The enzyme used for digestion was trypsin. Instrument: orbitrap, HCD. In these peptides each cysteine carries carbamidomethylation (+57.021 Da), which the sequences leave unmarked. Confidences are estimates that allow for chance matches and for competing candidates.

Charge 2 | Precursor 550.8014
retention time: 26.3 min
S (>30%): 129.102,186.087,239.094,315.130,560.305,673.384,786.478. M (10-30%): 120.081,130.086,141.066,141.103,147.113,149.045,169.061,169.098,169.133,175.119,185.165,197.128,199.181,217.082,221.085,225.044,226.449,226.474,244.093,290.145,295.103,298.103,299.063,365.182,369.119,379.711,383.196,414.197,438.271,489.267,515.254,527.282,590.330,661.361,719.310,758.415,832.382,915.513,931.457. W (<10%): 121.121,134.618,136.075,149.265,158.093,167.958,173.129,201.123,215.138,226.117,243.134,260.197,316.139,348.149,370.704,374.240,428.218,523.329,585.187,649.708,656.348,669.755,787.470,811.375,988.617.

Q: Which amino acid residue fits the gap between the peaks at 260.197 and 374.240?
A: The residue mass of asparagine (N) is 114.043, which matches the gap of 114.043.

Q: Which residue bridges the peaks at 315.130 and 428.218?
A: Gap of 113.088 observed, consistent with residue mass 113.084 for leucine or isoleucine (L/I).

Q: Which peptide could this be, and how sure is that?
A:
  ANEILADNLK (confidence 0.99)

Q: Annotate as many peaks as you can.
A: y1-H2O = 129.102, y1-NH3 = 130.086, y1 = 147.113, a2 = 158.093, b2-NH3 = 169.061, b2 = 186.087, y2 = 260.197, b3-NH3 = 298.103, b3 = 315.130, y3 = 374.240, int LADN = 414.197, b4 = 428.218, y4 = 489.267, y5 = 560.305, y6 = 673.384, y7 = 786.478, y8 = 915.513

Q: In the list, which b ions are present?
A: b2, b3 and b4.

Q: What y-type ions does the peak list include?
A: y1, y2, y3, y4, y5, y6, y7 and y8.